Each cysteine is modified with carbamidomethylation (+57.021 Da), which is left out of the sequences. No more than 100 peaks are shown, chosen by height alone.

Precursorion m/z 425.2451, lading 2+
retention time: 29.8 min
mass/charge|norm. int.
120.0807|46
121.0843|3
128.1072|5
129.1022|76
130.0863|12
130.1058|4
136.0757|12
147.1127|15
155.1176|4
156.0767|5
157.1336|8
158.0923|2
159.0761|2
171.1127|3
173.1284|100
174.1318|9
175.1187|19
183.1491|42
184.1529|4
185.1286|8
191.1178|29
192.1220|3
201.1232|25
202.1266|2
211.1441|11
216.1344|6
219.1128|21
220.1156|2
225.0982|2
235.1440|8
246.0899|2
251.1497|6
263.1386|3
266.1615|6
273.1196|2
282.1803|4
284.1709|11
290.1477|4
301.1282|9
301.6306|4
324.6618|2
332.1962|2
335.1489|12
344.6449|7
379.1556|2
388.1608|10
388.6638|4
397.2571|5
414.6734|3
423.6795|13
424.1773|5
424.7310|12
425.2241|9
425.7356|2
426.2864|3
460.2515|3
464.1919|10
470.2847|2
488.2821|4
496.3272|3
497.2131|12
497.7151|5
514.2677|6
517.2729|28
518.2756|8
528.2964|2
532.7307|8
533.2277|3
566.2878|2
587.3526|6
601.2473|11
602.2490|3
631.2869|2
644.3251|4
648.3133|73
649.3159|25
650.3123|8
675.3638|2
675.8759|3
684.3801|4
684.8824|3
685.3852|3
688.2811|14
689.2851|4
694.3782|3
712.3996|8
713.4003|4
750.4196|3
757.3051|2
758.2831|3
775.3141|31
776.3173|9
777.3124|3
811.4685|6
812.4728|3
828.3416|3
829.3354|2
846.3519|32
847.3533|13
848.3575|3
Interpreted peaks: 129.10 = y1-H2O, 130.09 = y1-NH3, 130.11 = y1-H2O isotope, 136.08 = imm(Y), 147.11 = y1, 235.14 = a2, 263.14 = b2, 488.28 = y4, 587.35 = y5, 750.42 = y6
Possible sequences:
1. VYVLNNK, 65%
2. another sequence or form, 35%

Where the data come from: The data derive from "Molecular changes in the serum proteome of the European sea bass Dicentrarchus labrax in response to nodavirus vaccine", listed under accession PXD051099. Species: Dicentrarchus labrax. Experimental condition: material: blood serum. The sample was digested using trypsin. Recorded on Orbitrap Exploris 480.